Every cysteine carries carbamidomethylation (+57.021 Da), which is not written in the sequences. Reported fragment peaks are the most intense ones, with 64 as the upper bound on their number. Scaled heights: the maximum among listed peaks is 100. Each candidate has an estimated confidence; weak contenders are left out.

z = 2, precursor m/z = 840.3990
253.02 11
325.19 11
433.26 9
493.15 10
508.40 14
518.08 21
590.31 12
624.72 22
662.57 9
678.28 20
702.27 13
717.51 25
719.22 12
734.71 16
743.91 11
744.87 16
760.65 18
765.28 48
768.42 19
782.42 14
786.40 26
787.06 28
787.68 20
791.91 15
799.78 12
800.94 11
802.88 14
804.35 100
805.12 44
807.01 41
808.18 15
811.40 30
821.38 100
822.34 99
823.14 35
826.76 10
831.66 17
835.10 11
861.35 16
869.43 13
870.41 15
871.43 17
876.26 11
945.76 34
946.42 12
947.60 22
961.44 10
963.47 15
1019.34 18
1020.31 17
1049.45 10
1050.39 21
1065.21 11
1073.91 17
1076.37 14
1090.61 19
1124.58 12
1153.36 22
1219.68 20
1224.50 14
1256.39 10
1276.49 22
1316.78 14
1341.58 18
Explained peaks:
y5 518.08
y7 717.51
y8 804.35
y10 1019.34
y11 1090.61
y12 1219.68
b5 590.31
b8 876.26
b9 963.47
b12 1276.49
y8-H2O 786.40
b9-NH3 946.42
a4 433.26
parent-H2O++ 831.66
Proposed sequence: SMLEEASQSQANGSLK
ID confidence: fairly high, 90%
Lower-ranked matches: -
Modified residues: none | Matched intensity: 24% | Bond coverage: 7 of 15 | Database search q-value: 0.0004 | Protein match: 26S proteasome non-ATPase regulatory subunit 1 homolog (KP509_24G027100, A0A8T2RTB6) | Measured neutral mass: 1678.783 Da | Residues whose order the peaks leave open: S1-E4, S7-Q8, Q10-A11, G13-K16

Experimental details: The origin of the sample is Ceratopteris richardii. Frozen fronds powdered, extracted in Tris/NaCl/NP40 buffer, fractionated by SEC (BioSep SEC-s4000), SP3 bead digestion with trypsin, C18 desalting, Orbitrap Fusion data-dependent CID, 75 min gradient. Protein digestion was performed with trypsin. Note that the instrument was Orbitrap Fusion. Fragment tolerance: 0.5 m/z.